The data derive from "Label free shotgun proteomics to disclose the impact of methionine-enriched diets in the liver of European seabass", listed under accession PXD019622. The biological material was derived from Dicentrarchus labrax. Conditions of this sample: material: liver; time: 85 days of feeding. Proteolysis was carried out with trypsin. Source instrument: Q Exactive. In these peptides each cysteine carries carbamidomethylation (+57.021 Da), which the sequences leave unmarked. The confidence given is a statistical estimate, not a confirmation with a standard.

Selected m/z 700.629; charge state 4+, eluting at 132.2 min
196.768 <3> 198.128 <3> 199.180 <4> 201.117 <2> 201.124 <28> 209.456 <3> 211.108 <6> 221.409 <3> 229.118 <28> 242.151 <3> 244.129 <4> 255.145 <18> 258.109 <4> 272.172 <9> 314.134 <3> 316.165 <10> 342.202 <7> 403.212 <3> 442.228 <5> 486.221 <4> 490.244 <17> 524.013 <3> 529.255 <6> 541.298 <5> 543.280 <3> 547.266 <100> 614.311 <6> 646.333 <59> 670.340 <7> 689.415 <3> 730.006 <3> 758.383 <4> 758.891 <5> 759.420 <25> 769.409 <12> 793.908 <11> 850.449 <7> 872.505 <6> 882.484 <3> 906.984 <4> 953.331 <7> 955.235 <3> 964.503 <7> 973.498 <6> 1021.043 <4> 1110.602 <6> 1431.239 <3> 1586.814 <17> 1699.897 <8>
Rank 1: EVIPTDKVEVGFKDIDAAILVGSMPR 0.90
Molecular formula: C125H207N31O39S; Monoisotopic mass: 2798.4888 Da; Share of listed intensity explained: 72%; Bond coverage: 11 of 25; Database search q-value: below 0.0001; From protein: Malate dehydrogenase (LOC127355049, A0A8C4GJ15); Organism: Dicentrarchus labrax; Observed mass: 2798.487 Da
Labelled peaks:
| m/z | ion |
|---|---|
| 547.266 | y5 |
| 646.333 | y6 |
| 201.124 | a2 |
| 229.118 | b2 |
| 759.420 | y7 |
| 255.145 | y2-17 |
| 490.244 | y4 |
| 272.172 | y2 |
| 670.340 | internal PTDKVE |
| 342.202 | b3 |
| 964.503 | b18(2+) |
| 1110.602 | b10 |
| 529.255 | y5-18 |
| 211.108 | b2-18 |
| 872.505 | y8 |
| 442.228 | internal PTDK |
| 541.298 | internal PTDKV |
| 258.109 | internal DAA |
| 1021.043 | b19(2+) |
| 244.129 | internal DK |
| 882.484 | b8 |
| 314.134 | internal PTD |
| 403.212 | y3 |